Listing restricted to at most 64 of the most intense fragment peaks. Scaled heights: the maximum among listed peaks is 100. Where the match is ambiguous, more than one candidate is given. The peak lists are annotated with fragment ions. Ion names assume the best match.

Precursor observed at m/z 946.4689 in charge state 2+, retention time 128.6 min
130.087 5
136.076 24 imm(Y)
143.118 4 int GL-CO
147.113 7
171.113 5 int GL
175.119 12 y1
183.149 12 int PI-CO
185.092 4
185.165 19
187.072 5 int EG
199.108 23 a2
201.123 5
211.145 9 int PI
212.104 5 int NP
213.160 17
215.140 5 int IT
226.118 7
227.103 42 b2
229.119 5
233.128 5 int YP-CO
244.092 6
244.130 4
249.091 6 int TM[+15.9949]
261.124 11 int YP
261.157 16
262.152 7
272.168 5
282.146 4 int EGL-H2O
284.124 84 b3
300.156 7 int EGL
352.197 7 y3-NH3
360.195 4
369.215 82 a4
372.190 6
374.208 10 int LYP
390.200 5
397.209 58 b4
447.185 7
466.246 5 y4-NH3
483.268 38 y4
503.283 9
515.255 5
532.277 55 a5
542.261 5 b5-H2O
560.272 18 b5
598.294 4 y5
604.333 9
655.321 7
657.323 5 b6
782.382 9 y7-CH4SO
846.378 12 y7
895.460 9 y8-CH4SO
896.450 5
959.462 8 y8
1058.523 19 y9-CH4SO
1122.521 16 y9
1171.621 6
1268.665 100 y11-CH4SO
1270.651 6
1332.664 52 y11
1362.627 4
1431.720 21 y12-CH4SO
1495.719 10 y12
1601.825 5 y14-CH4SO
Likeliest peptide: PEGLYPIYITM[+15.9949]DNPPR
Chance of being right: 0.99
Formula: C86H130N20O26S; Calculated mass: 1890.9186 Da; Mass error: +2.5 ppm; Intensity explained: 82%; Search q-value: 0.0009; Taxon: Caenorhabditis elegans; Stretches of unproven order: P1-E2, T10-M11, N13-P15

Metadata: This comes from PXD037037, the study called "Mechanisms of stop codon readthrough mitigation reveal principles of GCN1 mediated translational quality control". Species listed for the study: Caenorhabditis elegans and Homo sapiens. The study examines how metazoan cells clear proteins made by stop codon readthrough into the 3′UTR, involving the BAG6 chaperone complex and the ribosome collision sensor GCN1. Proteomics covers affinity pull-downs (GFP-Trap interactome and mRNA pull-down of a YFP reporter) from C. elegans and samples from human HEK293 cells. The protease here was trypsin. Measured on Q Exactive HF (HCD).